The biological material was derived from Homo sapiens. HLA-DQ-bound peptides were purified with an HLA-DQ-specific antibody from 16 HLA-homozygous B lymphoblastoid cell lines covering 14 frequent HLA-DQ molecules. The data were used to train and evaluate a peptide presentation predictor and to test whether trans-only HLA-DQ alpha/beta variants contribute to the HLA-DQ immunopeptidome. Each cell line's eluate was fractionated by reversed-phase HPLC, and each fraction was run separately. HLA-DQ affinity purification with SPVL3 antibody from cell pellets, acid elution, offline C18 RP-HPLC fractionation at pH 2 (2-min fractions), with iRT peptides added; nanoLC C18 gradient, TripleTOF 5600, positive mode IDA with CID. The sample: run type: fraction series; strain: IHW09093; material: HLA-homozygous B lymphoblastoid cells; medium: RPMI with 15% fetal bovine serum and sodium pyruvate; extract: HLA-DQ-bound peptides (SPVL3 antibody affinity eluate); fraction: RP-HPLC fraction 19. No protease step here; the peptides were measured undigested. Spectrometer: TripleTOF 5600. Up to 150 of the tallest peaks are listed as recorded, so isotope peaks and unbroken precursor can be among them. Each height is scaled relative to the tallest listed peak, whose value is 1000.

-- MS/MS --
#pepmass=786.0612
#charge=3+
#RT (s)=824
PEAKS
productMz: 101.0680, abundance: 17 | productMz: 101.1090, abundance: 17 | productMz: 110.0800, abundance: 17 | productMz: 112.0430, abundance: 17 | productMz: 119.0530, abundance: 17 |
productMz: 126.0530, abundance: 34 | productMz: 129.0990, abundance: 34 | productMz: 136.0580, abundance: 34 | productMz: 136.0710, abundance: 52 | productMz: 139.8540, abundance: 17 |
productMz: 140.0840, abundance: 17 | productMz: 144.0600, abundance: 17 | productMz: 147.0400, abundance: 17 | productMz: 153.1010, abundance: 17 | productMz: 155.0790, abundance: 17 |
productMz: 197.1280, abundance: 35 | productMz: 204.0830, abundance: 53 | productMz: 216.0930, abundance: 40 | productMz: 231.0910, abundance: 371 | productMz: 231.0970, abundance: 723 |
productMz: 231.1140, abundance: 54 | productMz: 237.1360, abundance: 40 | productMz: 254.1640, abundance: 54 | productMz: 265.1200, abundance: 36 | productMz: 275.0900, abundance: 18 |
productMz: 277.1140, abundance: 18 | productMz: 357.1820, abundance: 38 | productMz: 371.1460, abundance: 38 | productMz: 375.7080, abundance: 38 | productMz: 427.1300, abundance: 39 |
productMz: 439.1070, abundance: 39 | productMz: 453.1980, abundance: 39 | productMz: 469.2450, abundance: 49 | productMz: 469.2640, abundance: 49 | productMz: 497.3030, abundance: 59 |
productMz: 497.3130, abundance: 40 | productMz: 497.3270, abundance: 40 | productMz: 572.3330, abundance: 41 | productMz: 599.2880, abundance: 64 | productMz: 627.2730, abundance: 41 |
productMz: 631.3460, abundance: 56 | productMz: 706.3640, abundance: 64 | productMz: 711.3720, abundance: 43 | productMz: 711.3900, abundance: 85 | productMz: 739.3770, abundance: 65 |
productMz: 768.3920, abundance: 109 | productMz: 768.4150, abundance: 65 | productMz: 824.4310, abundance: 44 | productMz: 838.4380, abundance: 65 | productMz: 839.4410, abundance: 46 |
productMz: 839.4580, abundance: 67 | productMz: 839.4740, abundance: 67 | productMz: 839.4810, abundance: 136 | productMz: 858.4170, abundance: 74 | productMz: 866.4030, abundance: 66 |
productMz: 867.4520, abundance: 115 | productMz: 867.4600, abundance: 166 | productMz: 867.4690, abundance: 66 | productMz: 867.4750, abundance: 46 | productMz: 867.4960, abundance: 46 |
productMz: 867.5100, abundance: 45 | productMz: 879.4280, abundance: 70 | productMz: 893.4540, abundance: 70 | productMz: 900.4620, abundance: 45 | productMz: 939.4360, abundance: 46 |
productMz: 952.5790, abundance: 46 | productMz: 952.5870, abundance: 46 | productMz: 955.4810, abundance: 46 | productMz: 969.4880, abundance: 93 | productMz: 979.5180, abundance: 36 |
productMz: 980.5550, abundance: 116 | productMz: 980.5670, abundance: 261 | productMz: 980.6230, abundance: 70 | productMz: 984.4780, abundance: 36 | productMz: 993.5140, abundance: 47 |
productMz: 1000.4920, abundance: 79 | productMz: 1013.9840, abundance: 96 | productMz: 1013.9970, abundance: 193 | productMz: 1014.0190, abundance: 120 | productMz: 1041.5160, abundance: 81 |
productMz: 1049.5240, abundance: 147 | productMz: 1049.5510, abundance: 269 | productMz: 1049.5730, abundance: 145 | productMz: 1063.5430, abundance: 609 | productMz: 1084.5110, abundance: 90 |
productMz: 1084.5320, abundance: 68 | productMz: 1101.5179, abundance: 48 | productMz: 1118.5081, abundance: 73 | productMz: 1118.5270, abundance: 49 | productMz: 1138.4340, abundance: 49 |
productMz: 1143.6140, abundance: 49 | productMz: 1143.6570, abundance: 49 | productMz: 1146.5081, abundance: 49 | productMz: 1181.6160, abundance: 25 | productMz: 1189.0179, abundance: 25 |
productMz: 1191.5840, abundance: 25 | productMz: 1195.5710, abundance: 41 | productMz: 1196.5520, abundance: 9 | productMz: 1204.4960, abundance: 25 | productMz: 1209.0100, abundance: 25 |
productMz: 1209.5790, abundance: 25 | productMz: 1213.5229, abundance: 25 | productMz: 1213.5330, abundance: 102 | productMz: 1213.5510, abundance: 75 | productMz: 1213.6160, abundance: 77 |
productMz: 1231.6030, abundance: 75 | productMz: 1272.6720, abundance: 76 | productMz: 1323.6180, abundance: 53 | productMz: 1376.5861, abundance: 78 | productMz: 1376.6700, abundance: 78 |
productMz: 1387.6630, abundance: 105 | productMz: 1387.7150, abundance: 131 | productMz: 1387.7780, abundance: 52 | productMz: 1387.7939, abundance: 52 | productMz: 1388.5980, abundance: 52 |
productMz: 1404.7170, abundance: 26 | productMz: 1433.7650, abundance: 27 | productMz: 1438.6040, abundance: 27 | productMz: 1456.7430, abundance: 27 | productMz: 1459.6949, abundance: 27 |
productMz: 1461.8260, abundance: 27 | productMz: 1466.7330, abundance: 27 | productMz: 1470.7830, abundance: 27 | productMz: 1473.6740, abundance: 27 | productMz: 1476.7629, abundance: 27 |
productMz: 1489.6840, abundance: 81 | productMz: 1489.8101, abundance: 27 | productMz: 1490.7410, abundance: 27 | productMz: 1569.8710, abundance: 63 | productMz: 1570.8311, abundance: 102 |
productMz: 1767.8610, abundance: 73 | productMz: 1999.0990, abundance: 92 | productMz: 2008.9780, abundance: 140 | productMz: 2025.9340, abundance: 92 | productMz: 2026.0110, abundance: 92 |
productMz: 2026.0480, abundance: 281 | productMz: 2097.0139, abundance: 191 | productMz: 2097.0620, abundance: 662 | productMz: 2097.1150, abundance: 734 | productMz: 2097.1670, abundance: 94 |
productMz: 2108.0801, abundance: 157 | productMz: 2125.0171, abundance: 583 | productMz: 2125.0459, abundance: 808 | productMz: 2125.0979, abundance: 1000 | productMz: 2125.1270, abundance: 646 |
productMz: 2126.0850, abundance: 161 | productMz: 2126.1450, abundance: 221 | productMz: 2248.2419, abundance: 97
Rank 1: RPGSAPTTVIYEDNQRPSGVPD, probability 0.99
Mods: none | Molecular formula: C100H158N30O36 | Theoretical neutral mass: 2355.1455 Da | Precursor mass error: +6.9 ppm | Intensity explained: 22% | From protein: Immunoglobulin lambda variable 6-57 (IGLV6-57, P01721) | Location: 59-80 | Species: Homo sapiens | Order taken from the database: R1-P2, G3-A5, P6-T8, N14-R16, P17-G19, P21-D22
What each peak is:
101.07 immonium Q
231.10 y2
237.14 b2-NH3
254.16 b2
357.18 int(SAPT)
375.71 b8-H2O²⁺
469.25 b5
572.33 b11²⁺
768.39 b8
838.44 y8-NH3
839.44 y8-NH3 13C
839.47 a9
867.47 b9
893.45 b16²⁺
969.49 y9
980.56 b10
1014.00 b19²⁺
1063.54 b20²⁺
1084.51 y10
1143.61 b11
1195.57 y11-H2O
1196.55 y11-NH3
1213.55 y11
1272.67 b12
1376.59 y12
1387.66 b13
1489.68 y13
1767.86 b16-H2O
2008.98 b19-H2O
2108.08 b20-H2O